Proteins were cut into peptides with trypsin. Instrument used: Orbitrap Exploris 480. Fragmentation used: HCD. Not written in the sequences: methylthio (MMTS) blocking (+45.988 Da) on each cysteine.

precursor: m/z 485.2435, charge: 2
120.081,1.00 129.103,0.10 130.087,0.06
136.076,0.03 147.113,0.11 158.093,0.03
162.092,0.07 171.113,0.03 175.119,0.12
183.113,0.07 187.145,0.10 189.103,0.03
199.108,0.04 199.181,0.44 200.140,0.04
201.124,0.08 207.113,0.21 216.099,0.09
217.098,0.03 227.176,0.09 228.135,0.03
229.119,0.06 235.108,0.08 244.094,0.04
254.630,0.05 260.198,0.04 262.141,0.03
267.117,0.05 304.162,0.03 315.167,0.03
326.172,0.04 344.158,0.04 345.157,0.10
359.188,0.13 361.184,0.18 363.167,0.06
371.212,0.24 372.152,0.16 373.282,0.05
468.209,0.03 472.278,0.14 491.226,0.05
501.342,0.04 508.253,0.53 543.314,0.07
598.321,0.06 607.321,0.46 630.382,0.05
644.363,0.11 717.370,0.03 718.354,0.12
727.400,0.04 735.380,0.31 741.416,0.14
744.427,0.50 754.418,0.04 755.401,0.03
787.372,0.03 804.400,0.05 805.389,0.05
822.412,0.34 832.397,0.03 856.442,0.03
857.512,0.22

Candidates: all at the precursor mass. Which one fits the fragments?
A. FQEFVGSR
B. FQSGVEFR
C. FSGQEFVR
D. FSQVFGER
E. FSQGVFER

D
Counting the matched b and y ions gives 2 for A, 5 for B, 4 for C, 10 for D and 7 for E.

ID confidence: confident
Peaks accounted for: y1 +R = 175.119; y2 +E = 304.162; y3 +G = 361.184; y4 +F = 508.253; y4++ = 254.630; y5 +V = 607.321; y6 +Q = 735.380; y7 +S = 822.412; b2 +FS = 235.108; b3 +Q = 363.167; y1-NH3 = 158.093; y3-NH3 = 344.158; y4-NH3 = 491.226; y6-H2O = 717.370; y6-NH3 = 718.354; y6-H2O++ = 359.188; y7-H2O = 804.400; y7-NH3 = 805.389; b2-H2O = 217.098; b3-H2O = 345.157; a2 = 207.113; internal-QV-CO = 200.140; internal-SQ = 216.099; internal-QV = 228.135; internal-SQV = 315.167; imm F = 120.081